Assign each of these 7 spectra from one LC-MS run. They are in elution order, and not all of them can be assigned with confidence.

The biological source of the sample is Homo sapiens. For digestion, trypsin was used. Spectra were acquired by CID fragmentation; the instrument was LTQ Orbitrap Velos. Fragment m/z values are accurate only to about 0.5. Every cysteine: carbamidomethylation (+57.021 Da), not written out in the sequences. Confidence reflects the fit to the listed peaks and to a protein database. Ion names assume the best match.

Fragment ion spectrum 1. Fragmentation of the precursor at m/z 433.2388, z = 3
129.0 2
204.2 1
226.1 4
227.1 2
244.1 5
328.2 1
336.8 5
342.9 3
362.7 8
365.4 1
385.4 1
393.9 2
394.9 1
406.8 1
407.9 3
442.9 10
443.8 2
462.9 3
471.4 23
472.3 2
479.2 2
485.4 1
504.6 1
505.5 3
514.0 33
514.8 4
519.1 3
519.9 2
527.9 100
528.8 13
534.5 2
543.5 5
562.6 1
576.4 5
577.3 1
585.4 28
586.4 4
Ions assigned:
336.8 → y7++
471.4 → y4+ or b11++
479.2 → b6+
527.9 → y5+
528.8 → y5+ M+1
576.4 → b13++
585.4 → y6+
586.4 → y6+ M+1
Best hit: GPLPGGFSGGNPLK
Reliability: leaning
Lower-ranked matches: KDYAREKPYK (doubtful)
Measured neutral mass: 1296.695 Da

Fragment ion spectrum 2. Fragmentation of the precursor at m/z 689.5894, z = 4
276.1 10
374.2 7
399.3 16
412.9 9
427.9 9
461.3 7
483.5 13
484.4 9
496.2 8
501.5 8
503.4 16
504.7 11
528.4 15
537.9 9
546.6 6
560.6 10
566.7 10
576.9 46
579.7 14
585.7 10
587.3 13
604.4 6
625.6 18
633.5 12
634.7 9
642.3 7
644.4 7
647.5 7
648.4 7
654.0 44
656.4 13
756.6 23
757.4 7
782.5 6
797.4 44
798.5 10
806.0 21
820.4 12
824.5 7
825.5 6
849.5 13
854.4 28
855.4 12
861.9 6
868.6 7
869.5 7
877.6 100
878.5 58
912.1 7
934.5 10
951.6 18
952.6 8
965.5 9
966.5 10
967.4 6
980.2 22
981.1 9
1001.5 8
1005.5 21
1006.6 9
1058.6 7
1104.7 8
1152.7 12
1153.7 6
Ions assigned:
399.3 → y6++
427.9 → y7++
501.5 → y8++
504.7 → b13+++
537.9 → b14+++
587.3 → y4+
642.3 → b5-NH3+
654.0 → b18+++
756.6 → b13++ or b6+
797.4 → y6+
798.5 → y6+ M+1
806.0 → b14++
849.5 → b15++
854.4 → y7+
855.4 → y7+ M+1
877.6 → b16++
951.6 → b17++
980.2 → b18++
1001.5 → y8+
1058.6 → y9+
Best hit: ITCRKPDVSHGEMVSGFGPIYNYK
Reliability: fairly confident
Calculated monoisotopic mass: 2754.3258 Da
Measured neutral mass: 2754.328 Da

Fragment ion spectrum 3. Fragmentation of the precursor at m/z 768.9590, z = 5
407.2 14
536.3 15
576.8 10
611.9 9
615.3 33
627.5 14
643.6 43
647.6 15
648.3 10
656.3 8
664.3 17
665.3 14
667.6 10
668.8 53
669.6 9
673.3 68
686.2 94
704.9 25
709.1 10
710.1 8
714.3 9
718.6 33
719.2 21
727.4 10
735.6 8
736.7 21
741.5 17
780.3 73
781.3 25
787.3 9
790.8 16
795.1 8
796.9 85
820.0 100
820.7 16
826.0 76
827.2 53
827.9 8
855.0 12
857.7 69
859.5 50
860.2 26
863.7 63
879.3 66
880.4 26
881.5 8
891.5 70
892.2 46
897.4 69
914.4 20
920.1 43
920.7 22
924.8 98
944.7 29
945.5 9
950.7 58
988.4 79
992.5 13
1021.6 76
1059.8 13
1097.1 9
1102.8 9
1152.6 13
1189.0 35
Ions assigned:
407.2 → y3+
536.3 → y4+
576.8 → y9++
627.5 → y10++
704.9 → b20+++
727.4 → y12++
780.3 → y6+
781.3 → y6+ M+1
796.9 → b22+++
826.0 → b23+++
863.7 → b24+++
879.3 → y7+
880.4 → y7+ M+1
897.4 → b25+++
950.7 → b26+++ or y25+++
988.4 → b27+++
992.5 → y8+
1059.8 → b29+++
1152.6 → y9+
Best hit: IADNKQSSFKADVQAHGEGQEFSITCLVDEEEMK
Reliability: fairly confident
Calculated monoisotopic mass: 3839.7618 Da
Measured neutral mass: 3839.759 Da

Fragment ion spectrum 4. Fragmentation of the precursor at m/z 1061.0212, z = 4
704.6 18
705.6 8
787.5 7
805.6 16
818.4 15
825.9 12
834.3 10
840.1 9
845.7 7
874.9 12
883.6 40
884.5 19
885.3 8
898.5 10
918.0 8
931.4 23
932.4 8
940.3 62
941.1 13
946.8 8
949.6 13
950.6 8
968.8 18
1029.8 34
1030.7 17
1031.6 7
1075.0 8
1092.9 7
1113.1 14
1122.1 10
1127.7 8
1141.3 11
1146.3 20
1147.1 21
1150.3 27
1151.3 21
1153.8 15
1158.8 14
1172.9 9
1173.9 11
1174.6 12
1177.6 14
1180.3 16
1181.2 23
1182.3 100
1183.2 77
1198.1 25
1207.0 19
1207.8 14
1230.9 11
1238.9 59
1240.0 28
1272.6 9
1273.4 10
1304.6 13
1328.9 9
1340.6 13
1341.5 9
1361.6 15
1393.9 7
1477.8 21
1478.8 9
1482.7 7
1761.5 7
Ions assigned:
704.6 → b6+
705.6 → b6+ M+1
787.5 → b7-H2O+
805.6 → b7+
883.6 → b16++
940.3 → b17++
949.6 → y7+
950.6 → y7+ M+1
968.8 → b18++
1029.8 → y17++ or b10-NH3+
1092.9 → b20++
1141.3 → b21++
1153.8 → y19++
1177.6 → y9+
1180.3 → y31+++
1182.3 → y20++
1238.9 → y21++
1304.6 → y22++
1340.6 → y10+
1341.5 → y10+ M+1
1361.6 → y23++
1477.8 → y11+
1478.8 → y11+ M+1
Best hit: LKHLIVTPSGCGEQNMIGM(ox)TPTVIAVHYLDETEQWEK
Reliability: fairly confident
Calculated monoisotopic mass: 4240.0643 Da
Measured neutral mass: 4240.056 Da

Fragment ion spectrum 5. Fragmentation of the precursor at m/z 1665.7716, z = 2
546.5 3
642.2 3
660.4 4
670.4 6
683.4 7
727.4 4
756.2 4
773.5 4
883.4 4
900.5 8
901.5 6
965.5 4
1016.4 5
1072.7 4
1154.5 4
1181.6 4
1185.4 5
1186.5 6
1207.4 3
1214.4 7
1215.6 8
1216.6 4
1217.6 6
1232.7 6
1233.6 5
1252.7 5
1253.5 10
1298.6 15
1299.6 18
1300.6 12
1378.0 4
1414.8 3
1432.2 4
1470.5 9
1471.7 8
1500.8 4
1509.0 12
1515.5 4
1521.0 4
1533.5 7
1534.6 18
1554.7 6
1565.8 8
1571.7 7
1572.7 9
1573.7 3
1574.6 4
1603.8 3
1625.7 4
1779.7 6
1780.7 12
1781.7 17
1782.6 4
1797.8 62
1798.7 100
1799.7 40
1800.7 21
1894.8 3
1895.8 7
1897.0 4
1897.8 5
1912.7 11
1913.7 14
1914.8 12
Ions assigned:
660.4 → b6-H2O+
683.4 → y6+
773.5 → b7-H2O+
883.4 → y8-NH3+
900.5 → y8+
901.5 → y8+ M+1
1185.4 → y10+
1215.6 → b11-NH3+
1216.6 → b11-NH3+ M+1
1232.7 → b11+
1233.6 → b11+ M+1
1298.6 → y11+
1470.5 → y13+
1471.7 → y13+ M+1
1533.5 → b14+
1554.7 → y14-NH3+
1565.8 → y28++
1571.7 → y14+
1572.7 → y14+ M+1
1779.7 → y16-H2O+
1780.7 → y16-NH3+
1781.7 → y16-NH3+ M+1
1797.8 → y16+
1894.8 → y17-H2O+
1895.8 → y17-NH3+
1912.7 → y17+
1913.7 → y17+ M+1
Best hit: SLDFNTLVDNISVDPETGDLWVGCHPNGMK
Reliability: fairly confident
Calculated monoisotopic mass: 3329.5333 Da
Measured neutral mass: 3329.529 Da

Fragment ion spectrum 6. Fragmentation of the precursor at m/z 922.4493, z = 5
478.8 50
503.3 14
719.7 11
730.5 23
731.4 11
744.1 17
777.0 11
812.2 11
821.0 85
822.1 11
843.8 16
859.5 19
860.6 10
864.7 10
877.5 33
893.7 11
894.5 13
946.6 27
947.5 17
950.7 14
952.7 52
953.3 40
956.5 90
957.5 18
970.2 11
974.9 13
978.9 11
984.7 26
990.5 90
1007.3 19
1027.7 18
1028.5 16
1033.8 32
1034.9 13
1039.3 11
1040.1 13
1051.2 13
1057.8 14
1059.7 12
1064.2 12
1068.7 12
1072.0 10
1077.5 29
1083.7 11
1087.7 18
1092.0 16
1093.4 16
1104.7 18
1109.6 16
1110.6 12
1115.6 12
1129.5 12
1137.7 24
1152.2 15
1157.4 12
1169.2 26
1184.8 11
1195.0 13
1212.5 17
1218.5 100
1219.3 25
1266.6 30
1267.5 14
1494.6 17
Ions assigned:
478.8 → y8++
503.3 → y4+
730.5 → y6+
731.4 → y6+ M+1
821.0 → b13++
859.5 → y7+ or b7+
877.5 → b14++
952.7 → y25+++
956.5 → y8+
957.5 → y8+ M+1
990.5 → y26+++
1218.5 → b31+++
1266.6 → b10+
1267.5 → b10+ M+1
Best hit: ILEDMQEEDYLNFILFSGDVSTWKEHLVQATPENLQEAR
Reliability: fairly confident
Calculated monoisotopic mass: 4607.2166 Da
Measured neutral mass: 4607.210 Da

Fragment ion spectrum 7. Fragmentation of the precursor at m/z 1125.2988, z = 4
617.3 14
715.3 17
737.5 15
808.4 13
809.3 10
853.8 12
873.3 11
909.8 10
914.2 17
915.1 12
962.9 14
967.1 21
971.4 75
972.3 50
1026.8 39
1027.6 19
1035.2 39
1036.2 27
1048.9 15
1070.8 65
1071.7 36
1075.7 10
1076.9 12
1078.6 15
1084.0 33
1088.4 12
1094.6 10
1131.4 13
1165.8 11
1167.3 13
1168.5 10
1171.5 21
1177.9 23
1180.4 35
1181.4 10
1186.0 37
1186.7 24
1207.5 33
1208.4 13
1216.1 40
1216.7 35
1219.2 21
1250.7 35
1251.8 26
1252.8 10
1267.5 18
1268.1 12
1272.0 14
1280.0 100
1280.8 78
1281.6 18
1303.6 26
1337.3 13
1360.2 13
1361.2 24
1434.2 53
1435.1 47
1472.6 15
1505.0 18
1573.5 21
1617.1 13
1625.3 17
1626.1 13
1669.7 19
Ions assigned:
914.2 → y15++
1026.8 → y8+
1027.6 → y8+ M+1
1035.2 → y17++
1070.8 → y18++
1180.4 → b20++
1186.0 → y20++
1216.1 → b21++
1250.7 → b10+
1251.8 → b10+ M+1
1267.5 → y21++
1280.0 → b22++ or y33+++
1360.2 → y23++
1434.2 → y24++
1625.3 → y28++
Best hit: NYRIDTINLFPATLFDAYMVAQNPGEWMLSCQNLNHLK
Reliability: fairly confident
Calculated monoisotopic mass: 4497.1708 Da
Measured neutral mass: 4497.166 Da